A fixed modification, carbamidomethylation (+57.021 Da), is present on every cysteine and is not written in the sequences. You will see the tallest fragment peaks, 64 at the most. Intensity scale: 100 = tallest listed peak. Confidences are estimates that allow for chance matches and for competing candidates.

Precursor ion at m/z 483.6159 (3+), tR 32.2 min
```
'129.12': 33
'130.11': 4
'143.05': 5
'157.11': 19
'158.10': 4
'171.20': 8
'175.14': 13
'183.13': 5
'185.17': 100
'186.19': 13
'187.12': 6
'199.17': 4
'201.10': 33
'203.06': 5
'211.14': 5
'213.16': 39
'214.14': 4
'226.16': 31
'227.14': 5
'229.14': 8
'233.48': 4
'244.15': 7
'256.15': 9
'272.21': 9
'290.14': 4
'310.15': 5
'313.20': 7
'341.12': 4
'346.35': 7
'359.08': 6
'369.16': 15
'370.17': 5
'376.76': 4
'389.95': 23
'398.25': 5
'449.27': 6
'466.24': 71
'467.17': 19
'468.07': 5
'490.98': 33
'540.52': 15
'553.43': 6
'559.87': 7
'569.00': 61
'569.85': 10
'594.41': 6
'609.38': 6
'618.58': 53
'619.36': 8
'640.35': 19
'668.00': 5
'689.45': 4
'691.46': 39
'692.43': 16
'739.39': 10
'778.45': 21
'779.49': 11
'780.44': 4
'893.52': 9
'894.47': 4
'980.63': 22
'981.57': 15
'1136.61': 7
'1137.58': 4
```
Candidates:
1. LVVGVSDSPKPPPR isolated at M+1 (probable)
2. LVGQALRGEVPGPR (outside chance)
Another sequence also explains some of the peaks.
Modified residues: none
Chemical formula: C65H110N18O19
Matched intensity: 70%
Residues the ladder does not order: G4-V5
Identified fragments (top candidate):
```
'129.12': 33 "?"
'130.11': 4 "?"
'143.05': 5 "?"
'157.11': 19 "y1-H2O"
'158.10': 4 "?"
'171.20': 8 "?"
'175.14': 13 "y1"
'183.13': 5 "?"
'185.17': 100 "a2"
'186.19': 13 "?"
'187.12': 6 "?"
'199.17': 4 "?"
'201.10': 33 "?"
'203.06': 5 "?"
'211.14': 5 "?"
'213.16': 39 "b2"
'214.14': 4 "?"
'226.16': 31 "?"
'227.14': 5 "?"
'229.14': 8 "?"
'233.48': 4 "?"
'244.15': 7 "?"
'256.15': 9 "?"
'272.21': 9 "y2"
'290.14': 4 "?"
'310.15': 5 "?"
'313.20': 7 "?"
'341.12': 4 "?"
'346.35': 7 "y6++"
'359.08': 6 "?"
'369.16': 15 "y3 or b4"
'370.17': 5 "?"
'376.76': 4 "?"
'389.95': 23 "y7++"
'398.25': 5 "?"
'449.27': 6 "y4-NH3"
'466.24': 71 "y4"
'467.17': 19 "y4 13C"
'468.07': 5 "?"
'490.98': 33 "y9++"
'540.52': 15 "y10++ or b11++"
'553.43': 6 "?"
'559.87': 7 "y11-H2O++"
'569.00': 61 "y11++"
'569.85': 10 "?"
'594.41': 6 "y5"
'609.38': 6 "y12-H2O++"
'618.58': 53 "y12++"
'619.36': 8 "?"
'640.35': 19 "?"
'668.00': 5 "y13++"
'689.45': 4 "?"
'691.46': 39 "y6"
'692.43': 16 "y6 13C"
'739.39': 10 "b8-H2O"
'778.45': 21 "y7"
'779.49': 11 "y7 13C"
'780.44': 4 "?"
'893.52': 9 "y8"
'894.47': 4 "y8 13C"
'980.63': 22 "y9"
'981.57': 15 "y9 13C"
'1136.61': 7 "y11"
'1137.58': 4 "y11 13C"
```

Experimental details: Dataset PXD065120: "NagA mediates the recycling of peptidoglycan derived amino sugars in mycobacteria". Taxonomy: Mycolicibacterium smegmatis. The sample: material: whole cells; medium: Middlebrook 7H9; time: mid-exponential phase (OD600 0.8); genotype: nagA deletion mutant. Protease for the digest: trypsin. The measurements were made on Orbitrap Fusion. Expect fragment mass errors of up to 0.5 m/z.